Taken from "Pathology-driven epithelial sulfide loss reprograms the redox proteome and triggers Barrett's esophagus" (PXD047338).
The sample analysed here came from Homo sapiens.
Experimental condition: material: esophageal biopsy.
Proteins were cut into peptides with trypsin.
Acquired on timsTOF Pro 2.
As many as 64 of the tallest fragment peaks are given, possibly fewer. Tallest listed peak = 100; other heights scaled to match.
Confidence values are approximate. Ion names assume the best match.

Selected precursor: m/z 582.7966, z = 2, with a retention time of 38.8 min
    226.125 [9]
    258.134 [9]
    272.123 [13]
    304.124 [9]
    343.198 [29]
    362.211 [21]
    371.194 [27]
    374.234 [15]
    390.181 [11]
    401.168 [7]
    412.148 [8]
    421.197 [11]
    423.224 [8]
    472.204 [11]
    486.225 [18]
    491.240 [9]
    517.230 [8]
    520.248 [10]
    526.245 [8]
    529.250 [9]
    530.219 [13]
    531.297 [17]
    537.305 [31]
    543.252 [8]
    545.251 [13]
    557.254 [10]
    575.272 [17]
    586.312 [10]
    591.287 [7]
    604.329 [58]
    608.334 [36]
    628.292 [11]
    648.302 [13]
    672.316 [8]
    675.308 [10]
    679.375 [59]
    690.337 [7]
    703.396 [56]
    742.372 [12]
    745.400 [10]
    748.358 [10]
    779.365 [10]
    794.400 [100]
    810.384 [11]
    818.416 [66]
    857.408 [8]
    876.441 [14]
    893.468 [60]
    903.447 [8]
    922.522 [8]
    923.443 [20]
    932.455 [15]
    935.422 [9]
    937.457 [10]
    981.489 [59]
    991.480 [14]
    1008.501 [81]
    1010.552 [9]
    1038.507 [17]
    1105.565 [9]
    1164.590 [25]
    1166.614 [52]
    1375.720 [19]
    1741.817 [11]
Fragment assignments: 374.23 y3 +LNK, 537.31 y4 +Y, 608.33 y5 +A, 679.38 y6 +A, 794.40 y7 +D, 893.47 y8 +V, 1008.50 y9 +D, 272.12 b2 +K[Formyl]D, 371.19 b3 +V, 486.23 b4 +D, 557.25 b5 +A, 628.29 b6 +A, 876.44 y8-NH3, 991.48 y9-NH3, 343.20 a3, 1164.59 precursor, 401.17 internal DVDA
Possible peptides: {"K[Formyl]DVDAAYLNK": "highly likely, 90%"}
Matched intensity: 42%
Cleavages seen: 7 of 9
Source protein: Keratin, type II cytoskeletal 4 (KRT4, P19013)
Position in protein: 246-255
Measured neutral mass: 1163.579 Da
Residues the ladder does not order: L8-K10